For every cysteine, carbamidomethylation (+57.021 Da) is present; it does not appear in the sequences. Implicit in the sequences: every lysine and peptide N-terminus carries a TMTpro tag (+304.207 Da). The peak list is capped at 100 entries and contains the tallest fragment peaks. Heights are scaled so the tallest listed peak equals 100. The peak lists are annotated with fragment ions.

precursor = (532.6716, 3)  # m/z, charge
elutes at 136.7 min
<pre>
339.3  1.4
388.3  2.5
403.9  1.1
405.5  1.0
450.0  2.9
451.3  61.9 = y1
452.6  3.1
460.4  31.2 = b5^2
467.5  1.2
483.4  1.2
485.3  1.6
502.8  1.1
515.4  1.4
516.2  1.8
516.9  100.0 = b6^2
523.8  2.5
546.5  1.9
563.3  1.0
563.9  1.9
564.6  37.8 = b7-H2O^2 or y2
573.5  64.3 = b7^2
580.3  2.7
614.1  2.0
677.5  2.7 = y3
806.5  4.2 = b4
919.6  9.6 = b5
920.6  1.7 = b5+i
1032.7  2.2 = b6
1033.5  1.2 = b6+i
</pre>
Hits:
* SIWDLLLK: very likely, 85%
* FLQPELIK: long shot, 10%
The fragments do not clearly separate these candidates.
Modifications: only the fixed ones
Chemical formula: C64[13C]14H128N12[15N]4O18
Precursor error: -0.9 ppm
Share of listed intensity explained: 91%

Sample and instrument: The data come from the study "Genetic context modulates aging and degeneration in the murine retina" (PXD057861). Material from Mus musculus was analysed. Sample conditions: material: retina; mixed conditions: nine mouse strains at 4, 12 and 18 months, both sexes, plus pooled carrier channel. The protein sample was treated with trypsin for digestion. Run on Orbitrap Eclipse, fragmented with CID. Fragment m/z values are accurate only to about 0.5.